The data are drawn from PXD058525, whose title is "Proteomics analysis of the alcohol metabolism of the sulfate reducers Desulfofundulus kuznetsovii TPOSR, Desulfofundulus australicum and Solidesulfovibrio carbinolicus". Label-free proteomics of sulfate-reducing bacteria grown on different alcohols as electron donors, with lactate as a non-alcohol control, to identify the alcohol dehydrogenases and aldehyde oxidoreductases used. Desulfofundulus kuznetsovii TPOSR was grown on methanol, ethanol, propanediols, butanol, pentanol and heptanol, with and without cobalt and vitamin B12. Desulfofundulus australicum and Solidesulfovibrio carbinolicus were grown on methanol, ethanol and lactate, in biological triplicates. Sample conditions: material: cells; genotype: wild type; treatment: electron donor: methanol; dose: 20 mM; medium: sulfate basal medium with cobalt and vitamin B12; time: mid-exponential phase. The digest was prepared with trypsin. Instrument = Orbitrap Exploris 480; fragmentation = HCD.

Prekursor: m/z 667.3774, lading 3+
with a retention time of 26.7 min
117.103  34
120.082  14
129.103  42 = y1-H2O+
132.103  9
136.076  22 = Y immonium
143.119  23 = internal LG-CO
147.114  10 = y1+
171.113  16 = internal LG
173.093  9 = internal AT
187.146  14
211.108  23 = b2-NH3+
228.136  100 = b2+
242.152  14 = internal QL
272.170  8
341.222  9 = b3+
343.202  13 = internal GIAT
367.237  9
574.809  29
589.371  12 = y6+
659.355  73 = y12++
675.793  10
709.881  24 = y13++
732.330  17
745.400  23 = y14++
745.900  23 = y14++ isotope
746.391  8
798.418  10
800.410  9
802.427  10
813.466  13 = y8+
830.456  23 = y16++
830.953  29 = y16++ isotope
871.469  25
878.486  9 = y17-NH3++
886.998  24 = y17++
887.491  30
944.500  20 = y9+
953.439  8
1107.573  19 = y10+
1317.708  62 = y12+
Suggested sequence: VQLGIATPLYMSHGVASKK
How sure: 0.99
Modifications: none | Theoretical neutral mass: 1999.0925 Da | Error: +8.9 ppm | Bond coverage: 10 of 18 | Protein: ABC transporter substrate-binding protein (C3Y92_04315, A0A4P6HIW7) | Position in protein: 236-254 | Neutral mass: 1999.110 Da | Residues whose order the peaks leave open: V1-Q2, G4-I5, P8-L9, S12-H13, G14-K18